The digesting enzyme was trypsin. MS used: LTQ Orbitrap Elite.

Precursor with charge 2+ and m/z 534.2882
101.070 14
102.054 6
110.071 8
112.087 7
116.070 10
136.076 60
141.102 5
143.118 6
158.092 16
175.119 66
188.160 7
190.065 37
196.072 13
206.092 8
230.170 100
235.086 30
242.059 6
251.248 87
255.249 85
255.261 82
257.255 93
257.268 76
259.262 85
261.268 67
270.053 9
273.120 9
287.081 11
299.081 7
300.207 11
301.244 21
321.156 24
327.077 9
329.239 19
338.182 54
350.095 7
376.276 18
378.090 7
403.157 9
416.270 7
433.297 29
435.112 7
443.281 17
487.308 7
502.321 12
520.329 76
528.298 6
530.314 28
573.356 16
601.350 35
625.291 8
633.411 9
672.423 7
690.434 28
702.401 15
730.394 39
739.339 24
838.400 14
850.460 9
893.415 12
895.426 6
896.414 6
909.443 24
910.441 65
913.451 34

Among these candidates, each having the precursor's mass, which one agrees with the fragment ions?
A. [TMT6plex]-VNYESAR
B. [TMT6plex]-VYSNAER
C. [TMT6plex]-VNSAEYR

C, i.e. [TMT6plex]-VNSAEYR. Totals of matched b and y ions: 5 for A, 3 for B and 9 for C.

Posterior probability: 0.99
Fragment assignments: 102.054 -> immonium E, 112.087 -> immonium R-NH3, 136.076 -> immonium Y, 158.092 -> y1-NH3, 175.119 -> y1, 230.170 -> tag ion, 273.120 -> internal-NSA, 301.244 -> a1, 321.156 -> y2-NH3, 329.239 -> b1, 338.182 -> y2, 443.281 -> b2, 502.321 -> a3, 530.314 -> b3, 573.356 -> a4, 601.350 -> b4, 625.291 -> y5, 702.401 -> a5, 730.394 -> b5, 739.339 -> y6